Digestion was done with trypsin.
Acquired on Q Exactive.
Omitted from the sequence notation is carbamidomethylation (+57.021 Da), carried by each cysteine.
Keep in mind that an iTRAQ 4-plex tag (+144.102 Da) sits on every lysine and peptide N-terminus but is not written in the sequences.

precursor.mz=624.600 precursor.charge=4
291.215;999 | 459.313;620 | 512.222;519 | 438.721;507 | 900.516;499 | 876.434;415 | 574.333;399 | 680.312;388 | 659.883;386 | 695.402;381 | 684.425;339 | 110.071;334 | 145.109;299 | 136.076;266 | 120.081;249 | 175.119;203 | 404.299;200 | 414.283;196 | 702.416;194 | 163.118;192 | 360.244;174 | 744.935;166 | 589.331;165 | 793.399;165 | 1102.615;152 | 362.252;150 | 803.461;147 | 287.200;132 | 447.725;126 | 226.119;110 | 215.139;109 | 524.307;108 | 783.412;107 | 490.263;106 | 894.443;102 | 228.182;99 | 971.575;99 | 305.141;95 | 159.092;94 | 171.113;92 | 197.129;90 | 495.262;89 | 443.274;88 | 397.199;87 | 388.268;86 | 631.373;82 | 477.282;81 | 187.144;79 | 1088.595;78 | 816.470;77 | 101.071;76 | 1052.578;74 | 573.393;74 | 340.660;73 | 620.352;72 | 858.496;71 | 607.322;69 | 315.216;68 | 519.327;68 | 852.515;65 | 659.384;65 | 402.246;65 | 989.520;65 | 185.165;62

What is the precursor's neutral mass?
Taking the proton mass 1.00728 off the m/z and then multiplying by 4 gives 2494.371 Da.

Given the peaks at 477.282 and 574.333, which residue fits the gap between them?
Gap 97.051: proline (P), residue mass 97.053.

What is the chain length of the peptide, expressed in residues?
20 residues in total.

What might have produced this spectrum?
HDDPALTLVAGLTSNKPADK
Confidence: 99%

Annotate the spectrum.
[(291.22, "y1"), (512.22, "b3"), (438.72, "b7-H2O²⁺"), (876.43, "b7-H2O"), (574.33, "y4"), (680.31, "b5"), (659.88, "y10²⁺"), (695.40, "y11²⁺"), (110.07, "immonium H"), (145.11, "whole tag"), (744.94, "y12²⁺"), (793.40, "b6"), (447.73, "b7²⁺"), (215.14, "int. LT"), (524.31, "y7²⁺"), (894.44, "b7"), (305.14, "b4²⁺"), (171.11, "int. VA"), (197.13, "int. LT-H2O"), (495.26, "b8-H2O²⁺"), (397.20, "b2"), (631.37, "y9²⁺"), (477.28, "y3"), (187.14, "int. LT-CO"), (1088.60, "b9-H2O"), (340.66, "b5²⁺"), (620.35, "precursor-NH3⁴⁺"), (989.52, "b8-H2O")]